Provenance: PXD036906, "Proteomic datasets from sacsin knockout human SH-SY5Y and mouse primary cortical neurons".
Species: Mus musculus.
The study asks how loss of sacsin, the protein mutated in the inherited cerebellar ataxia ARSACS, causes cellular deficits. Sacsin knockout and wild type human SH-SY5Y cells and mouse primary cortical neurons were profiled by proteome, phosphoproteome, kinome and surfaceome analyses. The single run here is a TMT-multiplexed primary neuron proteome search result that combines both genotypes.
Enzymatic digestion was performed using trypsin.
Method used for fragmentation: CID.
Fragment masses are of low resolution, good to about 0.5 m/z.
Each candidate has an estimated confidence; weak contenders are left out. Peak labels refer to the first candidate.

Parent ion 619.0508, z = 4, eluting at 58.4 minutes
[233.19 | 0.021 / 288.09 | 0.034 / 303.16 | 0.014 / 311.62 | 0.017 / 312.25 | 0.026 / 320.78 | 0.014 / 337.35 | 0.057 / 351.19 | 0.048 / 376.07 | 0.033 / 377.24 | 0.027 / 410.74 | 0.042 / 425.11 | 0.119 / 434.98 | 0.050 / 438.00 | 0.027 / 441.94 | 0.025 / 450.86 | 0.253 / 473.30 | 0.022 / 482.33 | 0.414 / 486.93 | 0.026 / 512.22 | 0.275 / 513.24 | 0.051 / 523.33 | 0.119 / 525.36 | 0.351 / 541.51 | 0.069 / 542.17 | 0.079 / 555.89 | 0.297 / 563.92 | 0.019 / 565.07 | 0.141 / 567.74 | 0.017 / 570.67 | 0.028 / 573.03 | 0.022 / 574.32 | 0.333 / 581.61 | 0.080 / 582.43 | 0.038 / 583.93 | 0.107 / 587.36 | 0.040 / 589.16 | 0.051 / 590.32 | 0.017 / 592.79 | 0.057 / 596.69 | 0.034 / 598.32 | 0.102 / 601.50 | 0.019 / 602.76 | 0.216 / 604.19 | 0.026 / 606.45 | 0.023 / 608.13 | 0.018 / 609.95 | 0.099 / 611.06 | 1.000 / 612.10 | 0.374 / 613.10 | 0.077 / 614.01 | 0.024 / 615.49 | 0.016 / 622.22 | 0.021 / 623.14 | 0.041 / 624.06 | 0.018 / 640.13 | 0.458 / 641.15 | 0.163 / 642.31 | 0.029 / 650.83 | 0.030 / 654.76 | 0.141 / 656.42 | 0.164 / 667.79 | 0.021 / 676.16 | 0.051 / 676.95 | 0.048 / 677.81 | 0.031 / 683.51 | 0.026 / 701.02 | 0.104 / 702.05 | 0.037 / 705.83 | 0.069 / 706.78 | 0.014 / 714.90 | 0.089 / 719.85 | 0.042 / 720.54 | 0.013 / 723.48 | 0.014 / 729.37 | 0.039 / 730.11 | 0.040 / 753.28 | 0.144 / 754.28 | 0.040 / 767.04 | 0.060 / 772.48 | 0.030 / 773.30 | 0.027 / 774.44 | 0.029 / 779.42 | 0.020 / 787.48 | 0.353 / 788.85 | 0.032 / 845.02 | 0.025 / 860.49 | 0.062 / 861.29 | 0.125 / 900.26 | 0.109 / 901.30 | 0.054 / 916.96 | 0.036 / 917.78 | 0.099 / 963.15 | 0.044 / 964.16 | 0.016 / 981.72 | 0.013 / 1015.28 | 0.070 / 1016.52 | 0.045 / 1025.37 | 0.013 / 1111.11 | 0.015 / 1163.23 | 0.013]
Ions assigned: 288.09 = y2, 425.11 = y3, 450.86 = y7++, 512.22 = y4, 513.24 = y4 isotope, 523.33 = b6++, 525.36 = b10+++, 574.32 = b11+++, 581.61 = y9++, 611.06 = b3, 612.10 = b3 isotope, 622.22 = y5-H2O, 640.13 = y5, 641.15 = y5 isotope, 654.76 = b13+++, 656.42 = b8++, 714.90 = y11++, 753.28 = y6, 754.28 = y6 isotope, 787.48 = b10++, 861.29 = b11++, 900.26 = y7, 901.30 = y7 isotope, 917.78 = b12++, 1015.28 = y8
Best hit: (tmt)-EHDYRDEHFDFIQSHIR [99%]
Backbone bonds with an ion: 10 of 16; From protein: Cytoplasmic dynein 1 light intermediate chain 1 (Dync1li1, Q8R1Q8); Location: 256-272; Precursor neutral mass: 2472.174 Da